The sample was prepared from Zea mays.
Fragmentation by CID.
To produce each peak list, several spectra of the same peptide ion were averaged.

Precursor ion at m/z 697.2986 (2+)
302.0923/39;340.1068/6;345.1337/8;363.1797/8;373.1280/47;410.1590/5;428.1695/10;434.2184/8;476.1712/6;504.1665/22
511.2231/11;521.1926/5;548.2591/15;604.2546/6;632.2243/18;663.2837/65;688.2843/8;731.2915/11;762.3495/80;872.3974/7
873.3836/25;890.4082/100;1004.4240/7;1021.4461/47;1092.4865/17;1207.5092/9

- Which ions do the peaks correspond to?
  363.1797 is y3 | 434.2184 is y4 | 548.2591 is y5 | 663.2837 is y6 | 762.3495 is y7 | 890.4082 is y8 | 1021.4461 is y9 | 511.2231 is y9(2+) | 1092.4865 is y10 | 1207.5092 is y11 | 604.2546 is y11(2+) | 302.0923 is b3 | 373.1280 is b4 | 504.1665 is b5 | 632.2243 is b6 | 731.2915 is b7 | 872.3974 is y8-H2O | 873.3836 is y8-NH3 | 1004.4240 is y9-NH3 | 345.1337 is a4 | 476.1712 is a5 | 688.2843 is precursor-H2O(2+)

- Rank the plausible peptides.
  DADAMQVDNASEK
P(correct): 99%
Runners-up: none

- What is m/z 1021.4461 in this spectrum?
  m/z 1021.4461 = y9; the last 9 residues (MQVDNASEK), charge 1+.

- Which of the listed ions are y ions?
  y3, y4, y5, y6, y7, y8, y9, y10 and y11.